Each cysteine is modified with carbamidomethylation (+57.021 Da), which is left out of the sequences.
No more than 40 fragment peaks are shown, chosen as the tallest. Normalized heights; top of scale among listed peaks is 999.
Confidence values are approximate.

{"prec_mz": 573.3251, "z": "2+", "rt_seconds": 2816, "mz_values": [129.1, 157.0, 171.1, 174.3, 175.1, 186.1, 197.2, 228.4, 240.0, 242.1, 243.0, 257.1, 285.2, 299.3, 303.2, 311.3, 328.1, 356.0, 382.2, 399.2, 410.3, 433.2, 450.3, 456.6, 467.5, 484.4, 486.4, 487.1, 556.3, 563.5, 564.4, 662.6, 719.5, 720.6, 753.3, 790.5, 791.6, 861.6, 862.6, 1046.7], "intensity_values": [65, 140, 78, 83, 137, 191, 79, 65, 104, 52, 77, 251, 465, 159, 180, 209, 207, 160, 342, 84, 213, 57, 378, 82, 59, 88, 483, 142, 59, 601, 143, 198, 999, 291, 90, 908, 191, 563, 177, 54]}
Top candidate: VGQAAGVIFQR
Confidence: almost certain, 99%
Runners-up: none in contention
Mods: none
Matched intensity: 73%
Backbone bonds with an ion: 10 of 10
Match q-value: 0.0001
Neutral mass: 1144.636 Da
Interpreted peaks: y6+ (719.5), y7+ (790.5), y4+ (563.5), y8+ (861.6), b3+ (285.2), y3+ (450.3), y6+ iso1 (720.6), a3+ (257.1), b5-NH3+ (410.3), a4+ (328.1), y5+ (662.6), y7+ iso1 (791.6), y2+ (303.2), y8+ iso1 (862.6), b4+ (356.0), b2+ (157.0), y1+ (175.1), b6+ (484.4), a5+ (399.2), a2+ (129.1), b6-NH3+ (467.5), y3-NH3+ (433.2), y10+ (1046.7)

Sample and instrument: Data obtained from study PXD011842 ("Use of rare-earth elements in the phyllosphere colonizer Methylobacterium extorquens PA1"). The sample comes from Methylorubrum extorquens PA1. Experimental condition: strain: PA1; material: bacterial cells. enzyme=trypsin. These are HCD spectra acquired on Orbitrap Fusion. The fragment scans are low resolution (about ±0.5 m/z).